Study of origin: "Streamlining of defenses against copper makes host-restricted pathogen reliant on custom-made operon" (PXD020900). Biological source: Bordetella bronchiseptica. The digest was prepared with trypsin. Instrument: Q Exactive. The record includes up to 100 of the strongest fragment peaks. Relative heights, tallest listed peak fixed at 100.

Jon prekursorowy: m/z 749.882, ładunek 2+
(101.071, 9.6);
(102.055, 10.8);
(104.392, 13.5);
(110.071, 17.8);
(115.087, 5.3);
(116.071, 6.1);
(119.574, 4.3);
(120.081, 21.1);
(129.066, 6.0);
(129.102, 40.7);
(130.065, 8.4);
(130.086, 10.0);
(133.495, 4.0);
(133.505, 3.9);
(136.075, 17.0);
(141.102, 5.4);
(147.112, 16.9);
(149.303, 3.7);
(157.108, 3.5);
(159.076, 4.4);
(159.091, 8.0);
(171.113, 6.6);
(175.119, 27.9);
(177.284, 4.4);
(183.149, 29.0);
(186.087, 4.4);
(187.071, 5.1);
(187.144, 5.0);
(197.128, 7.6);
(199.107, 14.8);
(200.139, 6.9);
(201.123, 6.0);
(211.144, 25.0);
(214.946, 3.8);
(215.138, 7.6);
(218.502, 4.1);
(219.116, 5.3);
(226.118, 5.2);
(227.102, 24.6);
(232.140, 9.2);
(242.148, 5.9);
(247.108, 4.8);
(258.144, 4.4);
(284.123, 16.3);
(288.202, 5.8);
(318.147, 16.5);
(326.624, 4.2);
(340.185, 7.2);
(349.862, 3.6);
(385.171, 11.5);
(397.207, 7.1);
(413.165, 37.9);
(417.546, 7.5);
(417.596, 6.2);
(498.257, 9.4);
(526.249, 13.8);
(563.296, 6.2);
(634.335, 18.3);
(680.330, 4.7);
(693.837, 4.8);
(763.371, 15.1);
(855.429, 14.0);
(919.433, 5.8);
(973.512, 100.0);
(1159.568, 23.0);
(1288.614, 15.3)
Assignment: LPEGEPIEAGMVTR - 99%
Formula: C64H107N17O22S
Calculated monoisotopic mass: 1497.7497 Da
Precursor neutral mass: 1497.749 Da
Order not fixed by the main ion series: L1-P2, P6-I7, G10-T13
Peak assignments:
102.055 → immonium E
157.108 → y1-H2O
175.119 → y1
183.149 → a2
211.144 → b2
284.123 → int(PEG)
340.185 → b3
397.207 → b4
413.165 → int(PEGE)
498.257 → a5
526.249 → b5
563.296 → y5
634.335 → y6
763.371 → y7
973.512 → y9
1159.568 → y11
1288.614 → y12